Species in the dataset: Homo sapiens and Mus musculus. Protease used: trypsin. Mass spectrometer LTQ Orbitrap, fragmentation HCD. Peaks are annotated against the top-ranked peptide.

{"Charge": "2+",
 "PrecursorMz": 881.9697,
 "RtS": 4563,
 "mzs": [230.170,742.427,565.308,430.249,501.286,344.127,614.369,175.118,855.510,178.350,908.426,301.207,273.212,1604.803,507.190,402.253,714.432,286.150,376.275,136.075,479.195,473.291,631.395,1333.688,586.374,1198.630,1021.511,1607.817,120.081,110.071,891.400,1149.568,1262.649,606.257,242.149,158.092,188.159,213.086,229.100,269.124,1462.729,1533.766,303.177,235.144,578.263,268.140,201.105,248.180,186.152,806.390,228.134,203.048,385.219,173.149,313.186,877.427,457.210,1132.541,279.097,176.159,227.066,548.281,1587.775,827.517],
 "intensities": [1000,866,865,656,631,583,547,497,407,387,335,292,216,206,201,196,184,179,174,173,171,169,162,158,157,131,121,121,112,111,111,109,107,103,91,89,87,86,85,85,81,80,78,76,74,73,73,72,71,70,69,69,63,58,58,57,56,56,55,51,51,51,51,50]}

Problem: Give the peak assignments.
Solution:
ion	m/z
y1	175.12
y2	303.18
y4	565.31
y7	908.43
y8	1021.51
y9	1149.57
y10	1262.65
y11	1333.69
y12	1462.73
b1	301.21
b2	430.25
b3	501.29
b4	614.37
b5	742.43
b6	855.51
b9	1198.63
y1-NH3	158.09
y2-NH3	286.15
y3-NH3	385.22
y4-NH3	548.28
y7-NH3	891.40
y9-NH3	1132.54
a1	273.21
a3	473.29
a4	586.37
a5	714.43
a6	827.52
int(PM-CO)	201.11
int(VQ)	228.13
int(PM)	229.10
int(LQ)	242.15
int(DY)	279.10
int(ALQ)	313.19
int(PMD)	344.13
int(LPMD)	457.21
int(PMDY)	507.19
int(PMDYV)	606.26
imm Y	136.08
whole tag	230.17

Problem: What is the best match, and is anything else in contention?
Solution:
- [TMT6plex]-AEALQLPMDYVQR | 0.99

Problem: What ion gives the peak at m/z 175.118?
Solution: Assignment for m/z 175.118: y1, i.e. the last residue (R), charge 1+.

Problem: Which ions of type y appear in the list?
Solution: y1, y2, y4, y7, y8, y9, y10, y11 and y12.